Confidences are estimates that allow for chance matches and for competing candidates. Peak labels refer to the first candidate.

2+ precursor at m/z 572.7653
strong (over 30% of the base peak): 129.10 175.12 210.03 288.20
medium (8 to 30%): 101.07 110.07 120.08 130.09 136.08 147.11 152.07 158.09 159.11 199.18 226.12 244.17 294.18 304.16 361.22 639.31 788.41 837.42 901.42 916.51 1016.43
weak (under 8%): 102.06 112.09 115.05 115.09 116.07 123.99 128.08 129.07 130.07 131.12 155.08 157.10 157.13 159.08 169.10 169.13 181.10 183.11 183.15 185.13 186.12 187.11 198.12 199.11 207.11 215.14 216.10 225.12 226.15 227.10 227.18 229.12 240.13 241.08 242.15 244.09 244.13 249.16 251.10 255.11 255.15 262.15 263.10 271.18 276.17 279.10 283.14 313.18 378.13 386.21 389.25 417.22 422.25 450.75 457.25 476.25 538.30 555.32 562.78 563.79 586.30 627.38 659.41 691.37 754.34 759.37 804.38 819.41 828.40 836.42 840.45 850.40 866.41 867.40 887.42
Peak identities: 175.12 is y1, 262.15 is y2, 361.22 is y3, 476.25 is y4, 639.31 is y5, 754.34 is y6, 901.42 is y7, 1016.43 is y8, 244.13 is b2, 158.09 is y1-NH3, 226.12 is b2-H2O, 227.10 is b2-NH3, 378.13 is int. DFD, 112.09 is imm(R-NH3), 120.08 is imm(F), 136.08 is imm(Y)
Top hit: KDFDYDVSR (confidence 0.99)
Mods: none; Theoretical neutral mass: 1143.5197 Da; Precursor mass error: -3.1 ppm; Cleavages seen: 8 of 8; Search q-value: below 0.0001; Taxon: Neurospora crassa; Precursor neutral mass: 1143.516 Da; Order not shown by the fragments: none

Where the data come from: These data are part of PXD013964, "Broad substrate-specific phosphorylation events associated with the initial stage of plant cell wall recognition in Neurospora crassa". Biological source: Neurospora crassa. Conditions of this sample: strain: FGSC 2489; genotype: wild type; medium: Vogel's salts, pre-grown on 2% sucrose; treatment: D-xylose; dose: 2 mM; time: 2 minute. For digestion, trypsin was used. Run on Q Exactive.